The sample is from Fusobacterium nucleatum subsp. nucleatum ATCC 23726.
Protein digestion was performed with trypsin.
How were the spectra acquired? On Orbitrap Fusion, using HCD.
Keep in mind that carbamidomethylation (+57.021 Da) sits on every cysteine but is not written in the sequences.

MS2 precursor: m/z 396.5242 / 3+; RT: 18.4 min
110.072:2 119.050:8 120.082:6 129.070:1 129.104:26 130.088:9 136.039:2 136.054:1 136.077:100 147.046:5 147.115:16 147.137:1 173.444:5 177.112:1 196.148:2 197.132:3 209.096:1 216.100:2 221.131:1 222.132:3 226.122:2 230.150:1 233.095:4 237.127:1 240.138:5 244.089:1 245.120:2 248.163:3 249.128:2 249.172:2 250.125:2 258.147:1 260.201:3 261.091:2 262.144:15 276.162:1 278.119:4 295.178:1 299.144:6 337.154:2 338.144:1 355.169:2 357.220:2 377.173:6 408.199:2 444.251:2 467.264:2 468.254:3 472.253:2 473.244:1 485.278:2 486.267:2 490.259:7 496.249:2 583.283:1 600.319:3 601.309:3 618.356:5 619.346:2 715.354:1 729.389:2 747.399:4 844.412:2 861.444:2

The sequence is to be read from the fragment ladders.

Precursor neutral mass is 1186.551 Da (m/z 396.5242, charge state 3+).

y ladder, read from the C-terminal end, beginning with water plus a proton (19.018):
y1 147.115: +128.097 = K
y2 262.144: +115.029 = D
y3 377.173: +115.029 = D
y4 490.259: +113.086 = L/I
y5 618.356: +128.097 = K
y6 747.399: +129.043 = E
y7 861.444: +114.045 = N
The whole peptide (MH+) lies 326.11 above the last y ion, matching possibly Y + Y

So far the sequence reads [gap 326.11]NEKLDDK, with masses in place of the unread parts. L is written for L/I.

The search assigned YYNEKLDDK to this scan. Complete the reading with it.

326.11 Da is YY, whose residues add up to 326.127.
The whole peptide comes to 1186.551 Da, against 1186.551 measured.

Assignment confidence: firm, 99%
Assignments:
- y1-H2O, 129.104
- y1-NH3, 130.088
- immonium Y, 136.077
- y1, 147.115
- EK-H2O internal, 240.138
- y2-NH3, 245.120
- EK internal, 258.147
- y2, 262.144
- YN internal, 278.119
- a2, 299.144
- KLD internal, 357.220
- y3, 377.173
- y4-H2O, 472.253
- NEKL internal, 485.278
- EKLD internal, 486.267
- y4, 490.259
- y5, 618.356
- y6-H2O, 729.389
- y6, 747.399
- y7-NH3, 844.412
- y7, 861.444